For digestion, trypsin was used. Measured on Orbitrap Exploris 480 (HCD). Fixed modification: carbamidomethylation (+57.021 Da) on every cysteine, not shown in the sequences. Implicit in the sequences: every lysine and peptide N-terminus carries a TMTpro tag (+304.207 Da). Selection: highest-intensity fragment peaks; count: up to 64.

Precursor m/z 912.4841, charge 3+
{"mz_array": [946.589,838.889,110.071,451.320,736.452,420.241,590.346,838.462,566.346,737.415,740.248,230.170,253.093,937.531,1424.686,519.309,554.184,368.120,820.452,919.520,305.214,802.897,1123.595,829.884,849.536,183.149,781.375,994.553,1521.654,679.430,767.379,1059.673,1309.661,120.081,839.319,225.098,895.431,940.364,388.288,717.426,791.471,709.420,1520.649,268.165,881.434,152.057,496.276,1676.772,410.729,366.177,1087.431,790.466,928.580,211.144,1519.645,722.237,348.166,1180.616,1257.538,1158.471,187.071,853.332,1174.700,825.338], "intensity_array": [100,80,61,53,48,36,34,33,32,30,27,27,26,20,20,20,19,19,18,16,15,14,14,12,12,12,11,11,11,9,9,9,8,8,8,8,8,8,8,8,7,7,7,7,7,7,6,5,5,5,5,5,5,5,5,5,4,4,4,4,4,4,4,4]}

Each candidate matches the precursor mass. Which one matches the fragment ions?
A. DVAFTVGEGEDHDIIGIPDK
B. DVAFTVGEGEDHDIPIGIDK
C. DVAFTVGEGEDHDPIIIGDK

Candidate B. Looking at matched b and y ions, we get 20 for A, 23 for B and 20 for C.

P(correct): 99%
Annotated peaks:
110.071  imm. H
120.081  imm. F
183.149  int. IP-CO
187.071  int. GE
211.144  int. IP
225.098  int. DH-CO
253.093  int. DH
268.165  int. PIG
305.214  intact tag
366.177  int. HDI
368.120  int. DHD
420.241  b1
451.320  y1
496.276  int. PIGID
519.309  b2
566.346  y2
590.346  b3
679.430  y3
709.420  a4
736.452  y4
737.415  b4
781.375  b12++
820.452  b5-H2O
829.884  b13-H2O++
838.462  b5
838.889  b13++
849.536  y5
895.431  b14++
919.520  b6-H2O
928.580  y6-H2O
937.531  b6
946.589  y6
994.553  b7
1059.673  y7
1123.595  b8
1174.700  y8
1180.616  b9
1309.661  b10
1424.686  b11
1676.772  b13